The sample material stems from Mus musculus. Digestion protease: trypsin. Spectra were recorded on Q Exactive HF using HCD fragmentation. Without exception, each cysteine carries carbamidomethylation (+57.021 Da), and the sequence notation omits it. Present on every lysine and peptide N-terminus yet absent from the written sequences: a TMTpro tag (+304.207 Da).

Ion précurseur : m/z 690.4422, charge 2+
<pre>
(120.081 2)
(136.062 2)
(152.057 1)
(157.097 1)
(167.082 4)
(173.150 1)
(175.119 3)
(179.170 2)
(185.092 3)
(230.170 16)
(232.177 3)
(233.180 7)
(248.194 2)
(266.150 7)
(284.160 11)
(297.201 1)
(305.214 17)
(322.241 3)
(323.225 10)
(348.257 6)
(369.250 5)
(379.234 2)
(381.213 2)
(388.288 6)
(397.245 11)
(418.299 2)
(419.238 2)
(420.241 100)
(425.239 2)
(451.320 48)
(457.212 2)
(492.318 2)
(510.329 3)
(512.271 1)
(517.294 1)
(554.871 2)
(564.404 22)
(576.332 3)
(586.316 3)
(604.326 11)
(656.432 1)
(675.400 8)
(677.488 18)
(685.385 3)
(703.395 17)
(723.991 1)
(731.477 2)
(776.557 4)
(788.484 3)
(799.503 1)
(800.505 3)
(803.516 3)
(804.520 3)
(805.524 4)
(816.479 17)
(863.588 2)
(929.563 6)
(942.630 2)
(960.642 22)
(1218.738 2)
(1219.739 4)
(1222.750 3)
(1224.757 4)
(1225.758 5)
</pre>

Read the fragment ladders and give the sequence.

The 2+ precursor ion, m/z 690.4422, has neutral mass 1378.870 Da.

We read the y series from the C-terminus, starting from water plus a proton (19.018):
y1 451.320: +432.302 = K(+304.21)
y2 564.404: +113.084 = L/I
y3 677.488: +113.084 = L/I
y4 776.557: +99.069 = V
y5 863.588: +87.031 = S
y6 960.642: +97.054 = P
What is left from the last y ion to MH+: 419.24 = D with the terminal +304.21

b ladder from the N-terminus, baseline proton = 1.007:
b1 420.241: +419.234 = D with the terminal +304.21
b2 517.294: +97.053 = P
b3 604.326: +87.032 = S
b4 703.395: +99.069 = V
b5 816.479: +113.084 = L/I
b6 929.563: +113.084 = L/I
Remaining mass between the last b ion and MH+ - H2O: 432.30 = K(+304.21)

The peptide assignment is DPSVLIK, for which the calculated mass is 1378.868 Da. The masses do not tell L from I, so that choice is not read from the ladders.

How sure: 99%
Fragment annotation: 420.241 b1, 451.320 y1, 564.404 y2, 960.642 y6, 677.488 y3, 703.395 b4, 816.479 b5, 305.214 cleaved tag, 604.326 b3, 284.160 int. PSV, 397.245 int. PSVL, 675.400 a4, 266.150 int. PSV-18, 929.563 b6, 167.082 int. PS-18, 776.557 y4, 586.316 b3-18, 510.329 int. PSVLI, 788.484 a5, 185.092 int. PS, 576.332 a3, 685.385 b4-18, 942.630 y6-18, 863.588 y5, 157.097 int. PS-28, 517.294 b2